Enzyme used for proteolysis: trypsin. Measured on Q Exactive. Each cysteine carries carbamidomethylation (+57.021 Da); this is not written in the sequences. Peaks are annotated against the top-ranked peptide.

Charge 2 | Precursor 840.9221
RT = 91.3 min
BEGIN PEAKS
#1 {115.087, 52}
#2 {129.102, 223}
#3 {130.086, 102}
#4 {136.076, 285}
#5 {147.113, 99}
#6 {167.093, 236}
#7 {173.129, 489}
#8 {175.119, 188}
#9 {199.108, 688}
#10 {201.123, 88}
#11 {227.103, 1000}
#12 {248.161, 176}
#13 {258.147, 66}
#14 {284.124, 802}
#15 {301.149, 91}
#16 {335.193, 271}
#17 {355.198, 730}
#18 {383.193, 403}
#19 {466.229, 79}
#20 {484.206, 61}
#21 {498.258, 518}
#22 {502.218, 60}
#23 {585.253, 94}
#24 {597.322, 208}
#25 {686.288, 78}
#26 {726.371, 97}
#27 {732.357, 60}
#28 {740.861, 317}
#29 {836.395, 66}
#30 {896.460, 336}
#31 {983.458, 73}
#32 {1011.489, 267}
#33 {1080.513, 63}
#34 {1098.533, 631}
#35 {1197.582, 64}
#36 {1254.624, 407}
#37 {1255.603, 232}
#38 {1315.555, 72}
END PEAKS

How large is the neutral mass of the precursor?
1679.830 Da. Working: subtract the proton mass 1.00728 from the m/z, then multiply by 2.

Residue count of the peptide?
Peptide length = 16 residues.

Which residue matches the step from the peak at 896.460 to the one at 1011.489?
A gap of 115.029 fits asparagine (N) with deamidation, residue mass 115.027.

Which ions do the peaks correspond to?
147.11 [y1 +K], 248.16 [y2 +T], 335.19 [y3 +S], 498.26 [y4 +Y], 597.32 [y5 +V], 726.37 [y6 +E], 896.46 [y8 +GI], 1011.49 [y9 +N(deam)], 1098.53 [y10 +S], 1197.58 [y11 +V], 1254.62 [y12 +G], 740.86 [y14++ +PE], 201.12 [b2 +SL], 129.10 [y1-H2O], 130.09 [y1-NH3], 1080.51 [y10-H2O], 732.36 [y14-NH3++], 466.23 [b5-H2O], 173.13 [a2], 199.11 [int PE-CO], 227.10 [int PE], 284.12 [int PEG], 383.19 [int PEGV], 585.25 [int PEGVSN(deam)], 136.08 [immonium Y]

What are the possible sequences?
SLPEGVSN(deam)GIEVYSTK (99%)

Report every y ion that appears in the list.
y1, y2, y3, y4, y5, y6, y8, y9, y10, y11, y12 and y14.

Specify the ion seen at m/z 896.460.
The peak at m/z 896.460 is the ion y8, which here means the last 8 residues (GIEVYSTK), charge 1+.